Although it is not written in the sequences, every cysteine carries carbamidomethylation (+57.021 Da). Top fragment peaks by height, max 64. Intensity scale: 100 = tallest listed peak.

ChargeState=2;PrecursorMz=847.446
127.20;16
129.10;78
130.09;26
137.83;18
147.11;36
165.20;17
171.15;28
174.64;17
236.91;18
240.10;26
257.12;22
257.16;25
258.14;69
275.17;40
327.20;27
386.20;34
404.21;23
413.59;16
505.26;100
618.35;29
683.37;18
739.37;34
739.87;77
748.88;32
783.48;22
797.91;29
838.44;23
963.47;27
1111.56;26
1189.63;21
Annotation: 147.11 -> y1, 275.17 -> y2, 404.21 -> y3, 505.26 -> y4, 618.35 -> y5, 1111.56 -> y9, 797.91 -> y13^2+, 327.20 -> b3, 963.47 -> b8, 1189.63 -> b10, 129.10 -> y1-18, 130.09 -> y1-17, 257.16 -> y2-18, 258.14 -> y2-17, 386.20 -> y3-18, 739.37 -> y12-18^2+, 739.87 -> y12-17^2+, 171.15 -> a2, 838.44 -> precursor-18^2+, 257.12 -> QQ internal
Call: VVQQQHDQLLTEQK
Confidence: 0.99
Next best: none
Calculated mass: 1692.8795 Da; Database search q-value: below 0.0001; Protein: Calponin-homology (CH) domain-containing protein (TRIADDRAFT_58054, B3S2K1); Protein positions: 680-693; Neutral mass: 1692.877 Da; Stretches of unproven order: V2-Q3, H6-Q8

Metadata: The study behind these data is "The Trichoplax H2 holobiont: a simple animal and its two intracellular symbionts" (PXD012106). The sample is from Trichoplax sp. H2. Recorded for this sample: material: whole animals. Digest: trypsin. MS instrument: Q Exactive | fragmentation: HCD.